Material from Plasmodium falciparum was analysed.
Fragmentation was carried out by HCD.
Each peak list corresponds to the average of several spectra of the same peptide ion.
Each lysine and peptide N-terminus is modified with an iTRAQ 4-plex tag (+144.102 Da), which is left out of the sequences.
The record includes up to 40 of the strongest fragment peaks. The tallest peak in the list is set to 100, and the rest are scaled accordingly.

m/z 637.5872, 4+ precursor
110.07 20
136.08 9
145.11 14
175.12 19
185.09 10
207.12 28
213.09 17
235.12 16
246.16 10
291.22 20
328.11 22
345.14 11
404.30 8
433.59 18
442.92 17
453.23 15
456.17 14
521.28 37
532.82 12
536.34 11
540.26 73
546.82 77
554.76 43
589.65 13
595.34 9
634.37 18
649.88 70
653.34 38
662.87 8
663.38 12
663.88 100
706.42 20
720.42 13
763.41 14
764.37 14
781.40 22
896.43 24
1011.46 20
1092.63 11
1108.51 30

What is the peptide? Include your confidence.
TFQLEGKPHIPDDQLSFMR
Estimated confidence: 99%
Next best: nothing close

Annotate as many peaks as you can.
110.07,immonium H
145.11,cleaved tag
175.12,y1
185.09,int. PD-CO
207.12,int. PH-CO
213.09,int. PD
235.12,int. PH
246.16,b1
328.11,int. PDD
442.92,b9+++
453.23,y3
456.17,int. PDDQ
521.28,b3
540.26,y4
546.82,b7++
554.76,y9++
589.65,b13+++
595.34,b8++
634.37,b4
653.34,y5
663.88,b9++
720.42,b10++
763.41,b5
764.37,y6-NH3
781.40,y6
896.43,y7
1011.46,y8
1092.63,b7
1108.51,y9

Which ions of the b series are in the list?
b1, b3, b4, b5, b7, b8, b9, b10 and b13.

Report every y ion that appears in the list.
y1, y3, y4, y5, y6, y7, y8 and y9.

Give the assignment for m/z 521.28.
The peak at m/z 521.28 is assigned to b3, which represents the first 3 residues (TFQ), charge 1+.